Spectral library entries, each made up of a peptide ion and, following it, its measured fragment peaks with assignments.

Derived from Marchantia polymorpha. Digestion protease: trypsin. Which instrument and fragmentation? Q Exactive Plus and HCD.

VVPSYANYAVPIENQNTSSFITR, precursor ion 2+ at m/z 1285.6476
-----
- 2026.006; 2
- 2024.968; 2 [y(18)]
- 1953.942; 2 [y(17)]
- 1839.929; 4 [y(16)]
- 1676.857; 12 [y(15)]
- 1605.817; 12 [y(14)]
- 1506.749; 100 [y(13)]
- 1489.722; 3 [y(13)-NH3]
- 1488.740; 2 [y(13)-H2O]
- 1296.613; 5 [y(11)]
- 1186.578; 8 [y(21)++]
- 1178.066; 2 [y(21)-NH3++]
- 1168.581; 2
- 1167.563; 6 [y(10)]
- 1069.505; 1
- 1064.542; 9 [b(10)]
- 1053.530; 2 [y(9)]
- 1047.513; 3 [b(10)-NH3]
- 1046.538; 1 [b(10)-H2O]
- 1040.525; 1
- 1036.533; 1
- 965.471; 13 [b(9)]
- 948.446; 5 [b(9)-NH3]
- 947.458; 2 [b(9)-H2O]
- 937.477; 2 [a(9)]
- 925.469; 2 [y(8)]
- 894.437; 3 [b(8)]
- 877.407; 2 [b(8)-NH3]
- 866.401; 16
- 849.378; 9
- 848.399; 3
- 838.409; 3
- 831.372; 1
- 811.436; 2 [y(7)]
- 803.415; 2 [y(14)++]
- 795.375; 2
- 778.343; 1
- 767.334; 9
- 764.357; 1
- 753.883; 2 [y(13)++]
- 751.317; 1
- 750.305; 8
- 749.332; 2
- 739.339; 1
- 732.298; 1
- 731.371; 1 [b(7)]
- 714.353; 1 [b(7)-NH3]
- 710.384; 2 [y(6)]
- 697.308; 2
- 696.293; 8 [internal PSYANY]
- 682.329; 1
- 679.272; 5
- 668.303; 2
- 665.302; 1
- 651.279; 2
- 632.306; 1
- 623.353; 1 [y(5)]
- 617.333; 2 [b(6)]
- 601.299; 1
- 599.322; 1 [b(6)-H2O]
- 550.263; 1
- 547.292; 1
- 536.321; 1 [y(4)]
- 533.233; 6 [internal PSYAN]
- 519.259; 3
- 518.264; 3
- 516.205; 3
- 488.211; 1
- 448.221; 2 [internal NYAV]
- 447.227; 1
- 419.190; 7 [internal PSYA]
- 391.198; 2
- 389.254; 2 [y(3)]
- 349.151; 4 [internal YAN]
- 348.153; 5 [internal PSY]
- 330.142; 4 [internal PSY-H2O]
- 278.113; 1 [internal NY]
- 276.165; 4 [y(2)]
- 204.087; 2
- 199.144; 2 [b(2)]
- 185.090; 3 [internal PS]
- 175.118; 3 [y(1)]
- 171.149; 2 [a(2)]
- 167.531; 2
- 167.420; 5
- 167.404; 2
- 167.081; 1 [internal PS-H2O]
- 136.076; 2 [immonium Y]
-----
ID confidence: 0.99

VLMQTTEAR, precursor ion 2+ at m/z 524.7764
-----
- 949.471; 14 [y(8)]
- 877.350; 16
- 863.385; 4
- 836.391; 100 [y(7)]
- 819.362; 3 [y(7)-NH3]
- 818.379; 5 [y(7)-H2O]
- 801.352; 2
- 762.323; 8
- 705.349; 52 [y(6)]
- 688.325; 12 [y(6)-NH3]
- 687.339; 8 [y(6)-H2O]
- 681.798; 3
- 650.833; 3
- 635.317; 3
- 602.290; 5
- 577.292; 52 [y(5)]
- 516.245; 2
- 506.726; 3
- 501.242; 3
- 476.245; 12 [y(4)]
- 461.854; 2
- 418.698; 7 [y(7)++]
- 409.692; 8 [y(7)-H2O++]
- 401.180; 5
- 375.200; 4 [y(3)]
- 373.187; 3 [internal LMQ]
- 362.137; 5
- 361.228; 3
- 353.180; 2 [y(6)++]
- 349.180; 3
- 344.170; 5 [y(6)-H2O++]
- 335.168; 2
- 299.177; 4
- 298.140; 2
- 297.154; 2
- 296.186; 2
- 294.179; 2
- 267.040; 2
- 266.721; 2
- 266.498; 2
- 260.106; 14 [internal MQ]
- 256.166; 2
- 254.148; 2
- 247.110; 3
- 246.156; 19 [y(2)]
- 245.130; 4 [internal LM]
- 243.079; 3
- 230.118; 2
- 217.136; 7 [internal LM-CO]
- 215.137; 3
- 213.159; 61 [b(2)]
- 204.134; 3
- 201.123; 4
- 197.128; 3
- 187.070; 4
- 185.164; 93 [a(2)]
- 183.113; 6
- 175.118; 17 [y(1)]
- 173.128; 6
- 173.092; 3
- 171.113; 9
- 169.133; 6
- 169.097; 4
- 159.076; 2
- 158.091; 3 [y(1)-NH3]
- 157.133; 4
- 149.074; 7
- 147.112; 12
- 147.076; 2
- 145.097; 3
- 143.118; 26
- 139.072; 3
- 136.075; 8
- 130.086; 5
- 129.102; 13
- 122.081; 4
- 120.081; 7
- 112.087; 2 [immonium R-NH3]
- 110.071; 4
- 104.071; 5
- 104.053; 25 [immonium M]
- 102.055; 4 [immonium E]
- 101.071; 8 [immonium Q]
-----
ID confidence: 0.99